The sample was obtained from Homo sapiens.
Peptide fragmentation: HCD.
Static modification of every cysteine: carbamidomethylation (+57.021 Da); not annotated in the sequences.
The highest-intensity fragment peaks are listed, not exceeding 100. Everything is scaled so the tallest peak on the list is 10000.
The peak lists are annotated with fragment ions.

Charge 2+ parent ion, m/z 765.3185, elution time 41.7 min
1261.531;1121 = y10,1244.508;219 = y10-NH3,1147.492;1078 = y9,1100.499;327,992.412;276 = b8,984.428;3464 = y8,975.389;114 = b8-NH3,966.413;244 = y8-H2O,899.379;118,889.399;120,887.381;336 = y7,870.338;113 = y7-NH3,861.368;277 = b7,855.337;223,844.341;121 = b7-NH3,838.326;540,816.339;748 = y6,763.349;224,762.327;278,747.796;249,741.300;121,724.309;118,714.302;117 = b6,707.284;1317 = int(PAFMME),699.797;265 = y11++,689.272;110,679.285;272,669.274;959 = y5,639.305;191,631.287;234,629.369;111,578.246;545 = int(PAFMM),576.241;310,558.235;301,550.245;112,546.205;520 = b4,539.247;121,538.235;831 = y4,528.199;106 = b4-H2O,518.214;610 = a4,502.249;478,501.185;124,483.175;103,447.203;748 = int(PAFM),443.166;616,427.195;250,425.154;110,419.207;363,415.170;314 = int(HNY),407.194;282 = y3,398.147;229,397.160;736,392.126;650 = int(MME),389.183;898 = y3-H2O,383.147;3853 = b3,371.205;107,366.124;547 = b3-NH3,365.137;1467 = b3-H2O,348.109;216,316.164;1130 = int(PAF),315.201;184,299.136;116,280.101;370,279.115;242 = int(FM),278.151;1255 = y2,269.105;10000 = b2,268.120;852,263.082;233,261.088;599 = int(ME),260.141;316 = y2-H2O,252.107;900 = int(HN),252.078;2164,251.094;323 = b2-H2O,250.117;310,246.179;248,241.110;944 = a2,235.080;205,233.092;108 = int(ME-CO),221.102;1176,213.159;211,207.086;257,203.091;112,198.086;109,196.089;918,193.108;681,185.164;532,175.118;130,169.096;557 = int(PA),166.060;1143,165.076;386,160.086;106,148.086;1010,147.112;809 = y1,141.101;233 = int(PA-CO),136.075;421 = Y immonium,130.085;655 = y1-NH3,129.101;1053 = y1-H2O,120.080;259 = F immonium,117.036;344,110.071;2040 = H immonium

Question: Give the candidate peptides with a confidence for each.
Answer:
#1 MHNYPAFMMEMK 0.99